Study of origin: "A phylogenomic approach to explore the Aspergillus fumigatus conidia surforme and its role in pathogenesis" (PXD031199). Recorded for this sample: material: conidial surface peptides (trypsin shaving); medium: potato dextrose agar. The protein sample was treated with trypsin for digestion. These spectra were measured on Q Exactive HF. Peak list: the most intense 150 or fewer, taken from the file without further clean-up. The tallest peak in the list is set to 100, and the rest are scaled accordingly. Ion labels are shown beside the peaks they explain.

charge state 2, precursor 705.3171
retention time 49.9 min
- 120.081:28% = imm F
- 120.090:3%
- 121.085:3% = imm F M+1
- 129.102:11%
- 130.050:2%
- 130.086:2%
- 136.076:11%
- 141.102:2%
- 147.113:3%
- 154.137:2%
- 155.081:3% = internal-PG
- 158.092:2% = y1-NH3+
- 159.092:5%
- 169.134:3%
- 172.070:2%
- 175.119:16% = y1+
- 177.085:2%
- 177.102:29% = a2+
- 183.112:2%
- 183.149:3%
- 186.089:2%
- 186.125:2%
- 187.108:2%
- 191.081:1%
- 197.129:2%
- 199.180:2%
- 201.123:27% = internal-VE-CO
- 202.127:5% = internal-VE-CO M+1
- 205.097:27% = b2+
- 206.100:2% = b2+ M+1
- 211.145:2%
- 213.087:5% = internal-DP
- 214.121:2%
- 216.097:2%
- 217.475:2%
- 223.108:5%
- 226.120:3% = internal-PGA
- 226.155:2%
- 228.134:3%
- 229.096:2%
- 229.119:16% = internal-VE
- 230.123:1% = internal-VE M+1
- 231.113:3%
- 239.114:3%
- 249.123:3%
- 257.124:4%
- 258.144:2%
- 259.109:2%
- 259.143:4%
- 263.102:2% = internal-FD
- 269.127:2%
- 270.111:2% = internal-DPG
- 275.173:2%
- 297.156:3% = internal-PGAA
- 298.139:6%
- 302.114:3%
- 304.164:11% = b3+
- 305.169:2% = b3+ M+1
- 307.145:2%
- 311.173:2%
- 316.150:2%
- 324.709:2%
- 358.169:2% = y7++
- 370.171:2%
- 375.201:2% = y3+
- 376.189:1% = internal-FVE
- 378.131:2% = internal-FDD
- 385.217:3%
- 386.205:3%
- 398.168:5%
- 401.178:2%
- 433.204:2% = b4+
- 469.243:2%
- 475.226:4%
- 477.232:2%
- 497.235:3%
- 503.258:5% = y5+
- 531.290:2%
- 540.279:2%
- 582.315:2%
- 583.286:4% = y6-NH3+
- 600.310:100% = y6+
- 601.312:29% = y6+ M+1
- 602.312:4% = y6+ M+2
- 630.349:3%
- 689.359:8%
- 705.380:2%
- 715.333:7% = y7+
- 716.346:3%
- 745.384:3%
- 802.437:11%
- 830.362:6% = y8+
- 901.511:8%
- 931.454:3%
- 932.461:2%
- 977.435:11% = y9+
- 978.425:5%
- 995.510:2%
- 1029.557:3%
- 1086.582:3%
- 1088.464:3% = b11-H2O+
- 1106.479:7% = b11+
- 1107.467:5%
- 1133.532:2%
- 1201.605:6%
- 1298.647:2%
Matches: {"GFVEFDDPGAAER": 0.99}
Modified residues: none; Formula: C62H88N16O22; Precursor error: -4.4 ppm; Cleavages seen: 10 of 12; Precursor neutral mass: 1408.620 Da; Termini: one end was not made by the enzyme; Residues the ladder does not order: G1-F2, G9-A10